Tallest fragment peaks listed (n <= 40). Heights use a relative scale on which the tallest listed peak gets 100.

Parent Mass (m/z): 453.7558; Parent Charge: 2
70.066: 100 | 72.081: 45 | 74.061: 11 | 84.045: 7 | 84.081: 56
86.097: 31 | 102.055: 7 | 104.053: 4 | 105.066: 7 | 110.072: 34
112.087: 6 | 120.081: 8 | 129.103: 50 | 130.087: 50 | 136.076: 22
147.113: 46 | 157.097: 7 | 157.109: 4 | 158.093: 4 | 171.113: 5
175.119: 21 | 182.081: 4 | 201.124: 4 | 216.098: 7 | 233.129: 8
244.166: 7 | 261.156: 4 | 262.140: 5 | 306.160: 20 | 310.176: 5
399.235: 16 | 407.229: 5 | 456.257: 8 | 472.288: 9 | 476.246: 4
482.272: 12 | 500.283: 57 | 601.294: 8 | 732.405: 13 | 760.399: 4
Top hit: RIETPYK (prob. 0.95)
Formula: C41H67N11O12 | Bond coverage: 4 of 6 | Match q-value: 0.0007
Explained peaks:
70.066: 100 imm(P) | 72.081: 45 none | 74.061: 11 imm(T) | 84.045: 7 imm(E-H2O) | 84.081: 56 imm(K-NH3)
86.097: 31 imm(L/I) | 102.055: 7 imm(E) | 104.053: 4 none | 105.066: 7 none | 110.072: 34 none
112.087: 6 imm(R-NH3) | 120.081: 8 none | 129.103: 50 y1-H2O+ | 130.087: 50 y1-NH3+ | 136.076: 22 imm(Y)
147.113: 46 y1+ | 157.097: 7 none | 157.109: 4 none | 158.093: 4 none | 171.113: 5 none
175.119: 21 none | 182.081: 4 none | 201.124: 4 none | 216.098: 7 none | 233.129: 8 none
244.166: 7 none | 261.156: 4 none | 262.140: 5 none | 306.160: 20 none | 310.176: 5 y2+
399.235: 16 b3+ | 407.229: 5 y3+ | 456.257: 8 none | 472.288: 9 a4+ | 476.246: 4 none
482.272: 12 b4-H2O+ | 500.283: 57 b4+ | 601.294: 8 none | 732.405: 13 a6+ | 760.399: 4 b6+

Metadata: The sample material stems from Staphylococcus aureus. Sample details: strain: SA191REV (sequence type 239); material: cells; medium: LB. For digestion, trypsin was used. The data come from Q Exactive HF.